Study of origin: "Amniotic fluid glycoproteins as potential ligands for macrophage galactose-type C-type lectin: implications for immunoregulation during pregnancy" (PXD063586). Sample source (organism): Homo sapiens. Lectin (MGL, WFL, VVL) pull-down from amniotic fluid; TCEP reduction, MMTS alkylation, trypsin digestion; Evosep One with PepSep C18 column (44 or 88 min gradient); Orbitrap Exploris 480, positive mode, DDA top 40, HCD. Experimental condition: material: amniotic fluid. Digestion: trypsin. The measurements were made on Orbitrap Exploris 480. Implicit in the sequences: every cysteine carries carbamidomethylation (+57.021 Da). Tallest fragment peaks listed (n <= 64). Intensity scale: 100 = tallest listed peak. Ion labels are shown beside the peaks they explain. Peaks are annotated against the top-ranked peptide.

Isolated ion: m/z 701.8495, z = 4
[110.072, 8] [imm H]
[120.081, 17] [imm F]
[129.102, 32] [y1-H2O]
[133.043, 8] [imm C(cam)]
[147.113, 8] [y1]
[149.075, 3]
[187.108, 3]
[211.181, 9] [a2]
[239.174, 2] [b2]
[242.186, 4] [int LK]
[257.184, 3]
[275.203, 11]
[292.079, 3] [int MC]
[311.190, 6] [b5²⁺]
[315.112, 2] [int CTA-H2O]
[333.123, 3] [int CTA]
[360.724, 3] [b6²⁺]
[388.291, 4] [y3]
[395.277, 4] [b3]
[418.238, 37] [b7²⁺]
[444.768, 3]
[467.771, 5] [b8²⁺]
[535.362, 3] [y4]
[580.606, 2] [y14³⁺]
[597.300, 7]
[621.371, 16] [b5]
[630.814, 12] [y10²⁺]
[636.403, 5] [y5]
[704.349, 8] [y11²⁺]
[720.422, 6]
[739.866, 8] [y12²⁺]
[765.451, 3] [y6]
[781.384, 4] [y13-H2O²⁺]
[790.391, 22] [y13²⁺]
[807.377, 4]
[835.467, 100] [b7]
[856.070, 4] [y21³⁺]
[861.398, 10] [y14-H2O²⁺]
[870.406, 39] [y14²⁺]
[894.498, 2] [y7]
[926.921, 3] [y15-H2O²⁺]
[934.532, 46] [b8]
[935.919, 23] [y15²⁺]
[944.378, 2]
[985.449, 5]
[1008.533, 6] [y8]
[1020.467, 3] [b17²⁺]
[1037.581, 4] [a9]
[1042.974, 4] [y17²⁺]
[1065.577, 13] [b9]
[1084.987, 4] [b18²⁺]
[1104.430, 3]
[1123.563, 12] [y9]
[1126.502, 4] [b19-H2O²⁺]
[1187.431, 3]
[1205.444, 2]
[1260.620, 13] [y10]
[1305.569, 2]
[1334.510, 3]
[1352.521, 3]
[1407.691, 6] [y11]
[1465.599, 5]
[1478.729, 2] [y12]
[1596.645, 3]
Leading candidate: (+26)-LVRPEVDVMCTAFHDNEETFLKK
Certainty: likely
Measured neutral mass: 2803.369 Da